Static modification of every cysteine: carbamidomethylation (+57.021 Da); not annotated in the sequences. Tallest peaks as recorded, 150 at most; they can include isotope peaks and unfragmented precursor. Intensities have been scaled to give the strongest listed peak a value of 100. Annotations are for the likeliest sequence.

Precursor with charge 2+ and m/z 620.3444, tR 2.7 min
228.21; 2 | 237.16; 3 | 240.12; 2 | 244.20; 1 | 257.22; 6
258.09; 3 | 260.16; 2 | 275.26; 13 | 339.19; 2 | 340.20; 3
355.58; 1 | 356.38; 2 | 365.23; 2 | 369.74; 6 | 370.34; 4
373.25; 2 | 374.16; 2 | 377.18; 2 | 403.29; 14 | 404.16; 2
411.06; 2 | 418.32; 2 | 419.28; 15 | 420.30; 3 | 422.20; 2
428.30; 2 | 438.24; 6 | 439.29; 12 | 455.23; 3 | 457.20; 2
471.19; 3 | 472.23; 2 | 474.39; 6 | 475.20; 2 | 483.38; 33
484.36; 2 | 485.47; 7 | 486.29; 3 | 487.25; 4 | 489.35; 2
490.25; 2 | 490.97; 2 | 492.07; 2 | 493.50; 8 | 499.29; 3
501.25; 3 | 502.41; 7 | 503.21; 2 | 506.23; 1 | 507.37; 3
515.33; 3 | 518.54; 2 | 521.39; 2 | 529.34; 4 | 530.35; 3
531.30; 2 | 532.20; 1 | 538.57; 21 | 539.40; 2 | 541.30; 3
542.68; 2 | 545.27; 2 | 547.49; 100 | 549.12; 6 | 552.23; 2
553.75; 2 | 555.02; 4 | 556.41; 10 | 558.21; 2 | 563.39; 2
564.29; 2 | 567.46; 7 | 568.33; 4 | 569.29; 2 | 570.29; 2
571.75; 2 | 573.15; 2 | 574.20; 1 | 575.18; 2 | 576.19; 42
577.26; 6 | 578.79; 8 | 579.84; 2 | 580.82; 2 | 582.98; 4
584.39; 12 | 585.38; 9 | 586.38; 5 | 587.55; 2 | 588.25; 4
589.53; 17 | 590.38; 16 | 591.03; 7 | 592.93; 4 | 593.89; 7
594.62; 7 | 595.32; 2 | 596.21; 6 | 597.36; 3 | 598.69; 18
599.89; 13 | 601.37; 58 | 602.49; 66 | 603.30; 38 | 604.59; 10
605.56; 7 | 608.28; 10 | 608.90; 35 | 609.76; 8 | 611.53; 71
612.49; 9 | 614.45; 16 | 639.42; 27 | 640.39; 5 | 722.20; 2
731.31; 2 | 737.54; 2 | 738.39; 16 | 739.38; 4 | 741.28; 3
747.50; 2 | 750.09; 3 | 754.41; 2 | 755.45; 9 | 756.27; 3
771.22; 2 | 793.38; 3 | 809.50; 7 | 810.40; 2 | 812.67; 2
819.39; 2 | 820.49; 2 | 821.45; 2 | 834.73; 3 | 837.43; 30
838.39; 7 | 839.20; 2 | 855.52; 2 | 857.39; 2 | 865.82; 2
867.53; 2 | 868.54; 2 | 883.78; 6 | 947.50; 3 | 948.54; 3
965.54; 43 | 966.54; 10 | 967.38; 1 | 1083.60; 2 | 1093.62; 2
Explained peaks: y2+ 275.26 | y3+ 403.29 | y4+ 502.41 | y5+ 639.42 | y7+ 867.53 | b3+ 373.25 | b4+ 486.29 | b5+ 601.37 | b6+ 738.39 | b7+ 837.43 | b7++ 419.28 | b8+ 965.54 | b8++ 483.38 | b9++ 547.49 | y2-H2O+ 257.22 | b7-H2O+ 819.39 | b8-H2O+ 947.50 | b8-NH3+ 948.54 | precursor-H2O++ 611.53 | y3+ isotope 404.16 | y5+ isotope 640.39 | b6+ isotope 739.38 | b7+ isotope 838.39 | b8+ isotope 966.54
Matches:
* RSEIDHVKKQ [99%]
Modified residues: none
Chemical formula: C52H90N18O17
Calculated mass: 1238.6731 Da
Precursor mass error: +0.9 ppm
Explained intensity: 41%
Backbone bonds with an ion: 7 of 9
Measured neutral mass: 1238.674 Da
Peptide ends: one end was not made by the enzyme

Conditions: Origin (species): Homo sapiens. Sample conditions: method: Orbitrap Fusion Lumos, chymotrypsin digest, CID. The peptides come from proteins digested with chymotrypsin. Peptides were fragmented with CID. The fragment scans are low resolution (about ±0.5 m/z).